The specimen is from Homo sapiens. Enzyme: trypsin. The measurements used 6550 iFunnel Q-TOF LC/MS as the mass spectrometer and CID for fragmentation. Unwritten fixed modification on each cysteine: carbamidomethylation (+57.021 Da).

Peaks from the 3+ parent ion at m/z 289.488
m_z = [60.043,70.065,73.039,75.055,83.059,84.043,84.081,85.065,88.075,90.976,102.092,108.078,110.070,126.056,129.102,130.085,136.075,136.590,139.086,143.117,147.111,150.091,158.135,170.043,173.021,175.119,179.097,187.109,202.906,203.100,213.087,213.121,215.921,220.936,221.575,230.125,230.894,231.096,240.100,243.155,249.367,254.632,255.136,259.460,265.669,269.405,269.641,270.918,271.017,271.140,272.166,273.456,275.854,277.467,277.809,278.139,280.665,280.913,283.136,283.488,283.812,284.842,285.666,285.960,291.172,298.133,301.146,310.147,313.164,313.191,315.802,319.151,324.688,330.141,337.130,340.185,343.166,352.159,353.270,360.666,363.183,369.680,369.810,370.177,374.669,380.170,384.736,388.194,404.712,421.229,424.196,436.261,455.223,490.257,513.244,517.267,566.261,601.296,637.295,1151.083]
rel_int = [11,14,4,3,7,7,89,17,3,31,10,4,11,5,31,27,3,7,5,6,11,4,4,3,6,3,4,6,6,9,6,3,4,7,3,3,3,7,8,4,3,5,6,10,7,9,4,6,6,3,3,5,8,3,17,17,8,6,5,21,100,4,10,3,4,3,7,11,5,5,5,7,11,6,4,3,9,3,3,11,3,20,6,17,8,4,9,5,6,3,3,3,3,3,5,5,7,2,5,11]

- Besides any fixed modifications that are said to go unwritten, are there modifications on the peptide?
  No modification to report.

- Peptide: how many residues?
  Its length is 7 residues.

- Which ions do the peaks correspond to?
  60.043 is imm. S | 84.043 is imm. E-H2O | 84.081 is imm. K-NH3 | 110.070 is imm. H | 129.102 is y1-H2O | 130.085 is y1-NH3 | 147.111 is y1 | 213.121 is b2-NH3 | 254.632 is y4 2+ | 283.136 is b5-H2O 2+ | 283.488 is precursor-H2O 3+ | 283.812 is precursor-NH3 3+ | 310.147 is y5-H2O 2+ | 319.151 is y5 2+ | 352.159 is b6-NH3 2+ | 360.666 is b6 2+ | 369.680 is y6 2+ | 421.229 is y3 | 490.257 is y4-H2O | 566.261 is b5-NH3 | 637.295 is y5

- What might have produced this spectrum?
  KTESHHK [very high]